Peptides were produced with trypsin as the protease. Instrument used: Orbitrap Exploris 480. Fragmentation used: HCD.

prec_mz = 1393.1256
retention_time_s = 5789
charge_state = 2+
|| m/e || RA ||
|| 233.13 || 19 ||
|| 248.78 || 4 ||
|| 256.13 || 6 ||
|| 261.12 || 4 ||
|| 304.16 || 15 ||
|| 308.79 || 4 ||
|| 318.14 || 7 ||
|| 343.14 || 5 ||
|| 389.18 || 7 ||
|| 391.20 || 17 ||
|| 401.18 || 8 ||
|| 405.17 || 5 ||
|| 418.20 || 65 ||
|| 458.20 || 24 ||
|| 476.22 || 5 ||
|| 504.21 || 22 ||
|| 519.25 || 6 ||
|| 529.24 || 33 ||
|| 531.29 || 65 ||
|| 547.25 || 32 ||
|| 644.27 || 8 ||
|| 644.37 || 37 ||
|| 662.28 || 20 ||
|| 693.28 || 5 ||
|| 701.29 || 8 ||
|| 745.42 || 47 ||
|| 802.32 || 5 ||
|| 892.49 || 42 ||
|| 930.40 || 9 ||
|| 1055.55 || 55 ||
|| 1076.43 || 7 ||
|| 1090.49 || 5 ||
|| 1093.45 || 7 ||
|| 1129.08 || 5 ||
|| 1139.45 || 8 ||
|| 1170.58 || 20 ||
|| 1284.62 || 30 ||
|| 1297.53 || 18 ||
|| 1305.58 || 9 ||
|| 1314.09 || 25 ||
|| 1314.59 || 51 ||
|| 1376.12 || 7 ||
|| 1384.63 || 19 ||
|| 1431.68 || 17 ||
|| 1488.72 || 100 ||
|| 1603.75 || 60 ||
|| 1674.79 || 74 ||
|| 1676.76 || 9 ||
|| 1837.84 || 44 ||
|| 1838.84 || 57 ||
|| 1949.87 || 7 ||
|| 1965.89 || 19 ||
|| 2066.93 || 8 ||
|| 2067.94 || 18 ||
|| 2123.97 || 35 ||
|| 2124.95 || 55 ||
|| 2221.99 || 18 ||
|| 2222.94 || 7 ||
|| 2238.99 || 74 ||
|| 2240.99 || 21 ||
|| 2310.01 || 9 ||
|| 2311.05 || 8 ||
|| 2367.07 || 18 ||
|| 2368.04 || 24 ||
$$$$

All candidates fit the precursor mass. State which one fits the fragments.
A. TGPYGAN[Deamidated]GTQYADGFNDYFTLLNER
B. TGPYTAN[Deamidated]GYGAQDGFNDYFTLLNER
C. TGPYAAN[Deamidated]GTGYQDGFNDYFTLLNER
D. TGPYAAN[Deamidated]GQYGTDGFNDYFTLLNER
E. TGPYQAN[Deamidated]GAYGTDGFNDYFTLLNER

Answer: A

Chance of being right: 98%
Ions assigned: 304.16 -> y2+ | 418.20 -> y3+ | 531.29 -> y4+ | 644.37 -> y5+ | 745.42 -> y6+ | 892.49 -> y7+ | 1055.55 -> y8+ | 1170.58 -> y9+ | 1284.62 -> y10+ | 1431.68 -> y11+ | 1488.72 -> y12+ | 1603.75 -> y13+ | 1674.79 -> y14+ | 1837.84 -> y15+ | 1965.89 -> y16+ | 2066.93 -> y17+ | 2123.97 -> y18+ | 2238.99 -> y19+ | 2310.01 -> y20+ | 2367.07 -> y21+ | 1314.09 -> y23++ | 256.13 -> b3+ | 476.22 -> b5+ | 547.25 -> b6+ | 662.28 -> b7+ | 1297.53 -> b13+ | 2368.04 -> b22+ | 2221.99 -> y19-NH3+ | 1305.58 -> y23-NH3++ | 401.18 -> b4-H2O+ | 458.20 -> b5-H2O+ | 529.24 -> b6-H2O+ | 644.27 -> b7-H2O+ | 701.29 -> b8-H2O+ | 930.40 -> b10-H2O+ | 1093.45 -> b11-H2O+ | 519.25 -> a6+ | 1384.63 -> parent-NH3++ | 233.13 -> int PY-CO | 261.12 -> int PY | 318.14 -> int GPY | 389.18 -> int PYGA | 504.21 -> int PYGAN[Deamidated] | 1314.59 -> y23++ M+1 | 1838.84 -> y15+ M+1 | 2067.94 -> y17+ M+1